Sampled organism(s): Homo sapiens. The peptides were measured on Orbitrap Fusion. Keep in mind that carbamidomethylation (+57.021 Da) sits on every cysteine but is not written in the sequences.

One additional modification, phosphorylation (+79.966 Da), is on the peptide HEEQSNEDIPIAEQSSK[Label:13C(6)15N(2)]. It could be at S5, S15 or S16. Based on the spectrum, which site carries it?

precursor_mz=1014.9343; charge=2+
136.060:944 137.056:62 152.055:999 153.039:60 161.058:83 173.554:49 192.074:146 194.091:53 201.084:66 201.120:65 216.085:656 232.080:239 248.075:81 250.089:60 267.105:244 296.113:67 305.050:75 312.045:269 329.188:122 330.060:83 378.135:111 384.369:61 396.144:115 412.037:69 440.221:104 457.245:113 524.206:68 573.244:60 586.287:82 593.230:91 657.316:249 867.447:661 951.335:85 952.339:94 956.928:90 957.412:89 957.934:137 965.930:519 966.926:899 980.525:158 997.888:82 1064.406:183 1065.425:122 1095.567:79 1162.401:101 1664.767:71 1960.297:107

It is on S5, making the peptide HEEQS[Phospho]NEDIPIAEQSSK[Label:13C(6)15N(2)]. The ions y6 at 657.316, y8 at 867.447 and y9 at 980.525 fit S5 and not S15. The observation of y6 at 657.316, y8 at 867.447 and y9 at 980.525 is consistent with S5 and inconsistent with S16.

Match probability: 0.99
Interpreted peaks: 267.105 = b2 | 329.188 = y3 | 378.135 = b3-H2O | 396.144 = b3 | 440.221 = y4-NH3 | 457.245 = y4 | 524.206 = b4 | 586.287 = y5 | 593.230 = b5-H3PO4 | 657.316 = y6 | 867.447 = y8 | 951.335 = b8-H3PO4 | 952.339 = b8-H3PO4 13C | 965.930 = prec-H3PO4(2+) | 980.525 = y9 | 1064.406 = b9-H3PO4 | 1065.425 = b9-H3PO4 13C | 1095.567 = y10 | 1162.401 = b9 | 1664.767 = y15-H3PO4